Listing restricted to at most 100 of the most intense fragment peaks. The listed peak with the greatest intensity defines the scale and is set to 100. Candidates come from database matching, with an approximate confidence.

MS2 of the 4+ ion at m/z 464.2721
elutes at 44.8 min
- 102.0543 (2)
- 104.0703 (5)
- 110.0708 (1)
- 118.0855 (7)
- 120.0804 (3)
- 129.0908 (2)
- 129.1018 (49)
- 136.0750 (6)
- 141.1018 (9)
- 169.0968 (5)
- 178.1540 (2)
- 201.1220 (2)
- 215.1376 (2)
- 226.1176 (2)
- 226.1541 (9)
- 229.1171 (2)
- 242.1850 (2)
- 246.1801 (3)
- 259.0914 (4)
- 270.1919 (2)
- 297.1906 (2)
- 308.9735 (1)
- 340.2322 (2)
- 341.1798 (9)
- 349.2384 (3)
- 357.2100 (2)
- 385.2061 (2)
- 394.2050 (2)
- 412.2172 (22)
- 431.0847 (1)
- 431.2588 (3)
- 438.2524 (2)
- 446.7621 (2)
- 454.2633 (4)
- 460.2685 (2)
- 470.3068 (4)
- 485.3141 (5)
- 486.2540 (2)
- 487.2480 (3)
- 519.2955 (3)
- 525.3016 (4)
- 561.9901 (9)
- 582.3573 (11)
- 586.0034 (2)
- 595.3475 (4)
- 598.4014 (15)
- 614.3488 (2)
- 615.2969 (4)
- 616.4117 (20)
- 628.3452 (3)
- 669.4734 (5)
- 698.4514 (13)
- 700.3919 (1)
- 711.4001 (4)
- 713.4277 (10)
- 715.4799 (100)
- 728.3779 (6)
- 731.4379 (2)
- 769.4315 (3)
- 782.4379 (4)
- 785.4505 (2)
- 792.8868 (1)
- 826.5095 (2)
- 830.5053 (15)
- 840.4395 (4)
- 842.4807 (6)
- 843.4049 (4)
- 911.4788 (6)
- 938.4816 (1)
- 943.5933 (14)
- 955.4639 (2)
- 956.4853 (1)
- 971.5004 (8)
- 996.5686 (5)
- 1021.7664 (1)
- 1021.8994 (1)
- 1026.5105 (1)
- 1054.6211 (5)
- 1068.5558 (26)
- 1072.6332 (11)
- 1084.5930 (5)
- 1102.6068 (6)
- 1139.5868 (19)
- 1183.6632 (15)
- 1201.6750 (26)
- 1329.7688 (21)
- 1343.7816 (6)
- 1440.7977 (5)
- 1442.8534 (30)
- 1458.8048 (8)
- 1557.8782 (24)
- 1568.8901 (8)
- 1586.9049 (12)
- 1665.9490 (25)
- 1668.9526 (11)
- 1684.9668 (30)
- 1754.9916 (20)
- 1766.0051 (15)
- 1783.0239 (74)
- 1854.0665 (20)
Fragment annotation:
y1 +V 118.0855
y2 +K 246.1801
y6 715.4799
y7 +D 830.5053
y8 +I 943.5933
y9 +E 1072.6332
y10 +E 1201.6750
y11 +K 1329.7688
y12 +L 1442.8534
y13 +D 1557.8782
y15 +PK 1783.0239
b2 +AP 169.0968
b3 +K 297.1906
b4 +D 412.2172
b5 +L 525.3016
b7 +KE 782.4379
b8 +E 911.4788
b10 +ID 1139.5868
y4-NH3²⁺ 215.1376
y6-NH3 698.4514
y6-H2O²⁺ 349.2384
y9-H2O 1054.6211
y10-H2O 1183.6632
y14-NH3 1668.9526
y15-NH3 1766.0051
b4-H2O 394.2050
a2 141.1018
precursor 1854.0665
int. LS 201.1220
int. PK 226.1541
int. DL 229.1171
int. LK 242.1850
int. EE 259.0914
int. IR 270.1919
int. PKD 341.1798
int. KDL 357.2100
int. PKDL 454.2633
int. IRLS 470.3068
int. RLSK 485.3141
int. DLKE 486.2540
int. PKDLK 582.3573
int. PKDLKE 711.4001
imm(E) 102.0543
Best candidate: APKDLKEEIDIRLSKV
Probability: 99%
Modified residues: none | Error: -1.6 ppm | Matched intensity: 60% | Bond coverage: 12 of 15 | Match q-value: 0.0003 | Measured neutral mass: 1853.059 Da

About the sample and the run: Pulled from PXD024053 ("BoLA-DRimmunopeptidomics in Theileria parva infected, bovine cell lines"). The sample under study is from Bos taurus. The peptides were measured without protease digestion.